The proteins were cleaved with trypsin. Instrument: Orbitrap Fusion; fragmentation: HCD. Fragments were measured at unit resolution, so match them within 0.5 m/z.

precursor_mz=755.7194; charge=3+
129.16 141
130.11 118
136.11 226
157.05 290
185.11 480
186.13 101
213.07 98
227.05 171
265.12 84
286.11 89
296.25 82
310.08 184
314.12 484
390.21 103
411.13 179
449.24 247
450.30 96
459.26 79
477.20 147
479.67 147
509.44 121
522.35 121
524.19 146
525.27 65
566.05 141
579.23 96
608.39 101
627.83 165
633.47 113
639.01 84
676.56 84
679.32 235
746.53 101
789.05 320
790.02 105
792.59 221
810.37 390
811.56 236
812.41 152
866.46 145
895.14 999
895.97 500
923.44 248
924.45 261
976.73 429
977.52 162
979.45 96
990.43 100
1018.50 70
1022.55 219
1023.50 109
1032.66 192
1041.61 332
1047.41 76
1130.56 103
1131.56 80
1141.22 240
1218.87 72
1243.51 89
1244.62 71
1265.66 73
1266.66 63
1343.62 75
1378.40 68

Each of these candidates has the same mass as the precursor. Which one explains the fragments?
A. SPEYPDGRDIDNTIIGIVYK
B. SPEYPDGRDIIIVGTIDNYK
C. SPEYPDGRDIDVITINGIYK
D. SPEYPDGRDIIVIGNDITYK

Pick D, SPEYPDGRDIIVIGNDITYK. Matched b and y ion counts: 13 for A, 16 for B, 11 for C and 18 for D.

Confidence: 99%
Peak labels: 895.14 is y16(2+); 314.12 is b3; 185.11 is b2; 976.73 is y17(2+); 810.37 is y7; 789.05 is y14(2+); 157.05 is a2; 923.44 is y8; 811.56 is y7 isotope; 136.11 is Imm-Y; 1022.55 is y9; 310.08 is y2; 411.13 is y3; 477.20 is b4; 524.19 is y4; 129.16 is y1-18; 566.05 is b10(2+); 509.44 is b9(2+); 1023.50 is y9 isotope; 1130.56 is b10; 1243.51 is b11; 286.11 is a3; 1131.56 is b10 isotope; 459.26 is b4-18; 1244.62 is b11 isotope; 525.27 is y4 isotope